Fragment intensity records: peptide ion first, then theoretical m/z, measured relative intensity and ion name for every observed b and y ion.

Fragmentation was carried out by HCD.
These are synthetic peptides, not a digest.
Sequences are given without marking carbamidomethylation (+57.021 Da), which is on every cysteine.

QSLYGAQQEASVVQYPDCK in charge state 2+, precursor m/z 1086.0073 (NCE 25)
1864.87 : 1% <b17>
1842.83 : 6% <y16>
1679.77 : 19% <y15>
1652.79 : 14% <b15>
1622.75 : 4% <y14>
1551.71 : 15% <y13>
1489.73 : 11% <b14>
1423.65 : 19% <y12>
1361.67 : 11% <b13>
1295.59 : 21% <y11>
1262.60 : 6% <b12>
1166.55 : 23% <y10>
1163.53 : 5% <b11>
1095.51 : 21% <y9>
1076.50 : 9% <b10>
1008.48 : 9% <y8>
1005.46 : 9% <b9>
978.46 : 9% <y17^2>
921.92 : 14% <y16^2>
909.41 : 38% <y7>
876.42 : 4% <b8>
840.39 : 4% <y15^2>
810.35 : 36% <y6>
776.36 : 1% <y13^2>
748.36 : 10% <b7>
682.29 : 47% <y5>
620.30 : 6% <b6>
549.27 : 2% <b5>
519.22 : 100% <y4>
492.25 : 9% <b4>
422.17 : 4% <y3>
329.18 : 13% <b3>
307.14 : 19% <y2>
216.10 : 5% <b2>

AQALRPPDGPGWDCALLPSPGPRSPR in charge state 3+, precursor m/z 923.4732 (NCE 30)
1361.66 : 12% <b13>
1115.05 : 19% <y21^2>
960.48 : 100% <y18^2>
950.52 : 25% <y9>
853.41 : 6% <b16^2>
849.46 : 81% <b8>
796.87 : 6% <b15^2>
704.38 : 56% <y13^2>
540.33 : 25% <b5>
475.76 : 12% <y9^2>
271.14 : 12% <b3>
200.10 : 6% <b2>

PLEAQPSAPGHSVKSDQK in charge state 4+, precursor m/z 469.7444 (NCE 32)
1082.56 : 8% <y10>
985.51 : 6% <y9>
928.48 : 3% <y8>
791.43 : 16% <y7>
704.39 : 6% <y6>
669.34 : 36% <y13^2>
620.82 : 22% <y12^2>
605.33 : 10% <y5>
577.30 : 30% <y11^2>
541.78 : 100% <y10^2>
539.28 : 42% <b5>
493.26 : 12% <y9^2>
477.23 : 9% <y4>
464.75 : 16% <y8^2>
446.57 : 15% <y13^3>
411.22 : 37% <b4>
390.20 : 3% <y3>
361.52 : 15% <y10^3>
340.19 : 31% <b3>
275.17 : 23% <y2>
211.14 : 23% <b2>
147.11 : 7% <y1>

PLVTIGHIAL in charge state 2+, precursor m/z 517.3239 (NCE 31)
936.59 : 16% <y9>
823.50 : 45% <y8>
724.44 : 29% <y7>
718.42 : 29% <b7>
623.39 : 9% <y6>
581.37 : 11% <b6>
510.30 : 13% <y5>
453.28 : 6% <y4>
451.78 : 17% <b9^2>
416.26 : 19% <b8^2>
411.26 : 10% <b4>
359.72 : 67% <b7^2>
310.21 : 16% <b3>
211.14 : 100% <b2>
203.14 : 9% <y2>
132.10 : 7% <y1>

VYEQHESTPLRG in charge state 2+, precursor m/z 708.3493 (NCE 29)
1153.56 : 36% <y10>
1024.52 : 28% <y9>
974.42 : 16% <b8>
896.46 : 100% <y8>
786.34 : 36% <b6>
759.40 : 100% <y7>
670.83 : 12% <b11^2>
658.82 : 80% <y11^2>
657.30 : 20% <b5>
630.36 : 96% <y6>
577.28 : 52% <y10^2>
543.32 : 28% <y5>
520.24 : 12% <b4>
512.76 : 32% <y9^2>
448.73 : 56% <y8^2>
442.28 : 64% <y4>
392.18 : 24% <b3>
263.14 : 64% <b2>

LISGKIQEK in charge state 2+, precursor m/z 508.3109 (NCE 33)
902.53 : 8% <y8>
869.51 : 2% <b8>
789.45 : 100% <y7>
740.47 : 1% <b7>
702.41 : 12% <y6>
645.39 : 5% <y5>
517.30 : 11% <y4>
451.77 : 14% <y8^2>
404.21 : 10% <y3>
395.23 : 22% <y7^2>
351.71 : 2% <y6^2>
314.21 : 2% <b3>
276.16 : 3% <y2>
227.18 : 14% <b2>
147.11 : 9% <y1>

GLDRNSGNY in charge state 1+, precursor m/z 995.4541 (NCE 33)
825.35 : 8% <y7>
814.38 : 25% <b8>
710.32 : 100% <y6>
700.34 : 6% <b7>
643.32 : 4% <b6>
556.28 : 12% <b5>
554.22 : 3% <y5>
442.24 : 34% <b4>
440.18 : 3% <y4>
286.14 : 6% <b3>
171.11 : 5% <b2>

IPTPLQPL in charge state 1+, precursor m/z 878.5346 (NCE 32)
765.45 : 11% <y7>
747.44 : 3% <b7>
668.40 : 5% <y6>
650.39 : 100% <b6>
567.35 : 52% <y5>
522.33 : 24% <b5>
409.24 : 24% <b4>
357.21 : 15% <y3>
312.19 : 31% <b3>
229.15 : 23% <y2>
211.14 : 39% <b2>
132.10 : 11% <y1>

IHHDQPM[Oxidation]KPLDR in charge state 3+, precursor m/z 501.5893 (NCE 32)
1115.55 : 4% <y9>
1000.52 : 6% <y8>
875.38 : 5% <b7>
872.47 : 14% <y7>
775.41 : 3% <y6>
695.34 : 7% <y11^2>
631.29 : 16% <b5>
628.38 : 16% <y5>
626.81 : 74% <y10^2>
558.28 : 8% <y9^2>
503.24 : 11% <b4>
500.77 : 3% <y8^2>
500.28 : 100% <y4>
438.20 : 3% <b7^2>
436.74 : 21% <y7^2>
403.23 : 5% <y3>
388.21 : 9% <b3>
364.68 : 8% <b6^2>
316.15 : 7% <b5^2>
314.69 : 2% <y5^2>
290.15 : 2% <y2>
251.15 : 68% <b2>
250.65 : 10% <y4^2>
175.12 : 27% <y1>

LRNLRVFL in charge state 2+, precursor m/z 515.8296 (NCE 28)
761.47 : 15% <y6>
647.42 : 3% <y5>
534.34 : 2% <y4>
497.32 : 1% <b4>
459.29 : 100% <y7^2>
450.28 : 8% <b7^2>
384.24 : 2% <b3>
376.75 : 2% <b6^2>
327.21 : 8% <b5^2>
279.17 : 9% <y2>
270.19 : 4% <b2>
132.10 : 5% <y1>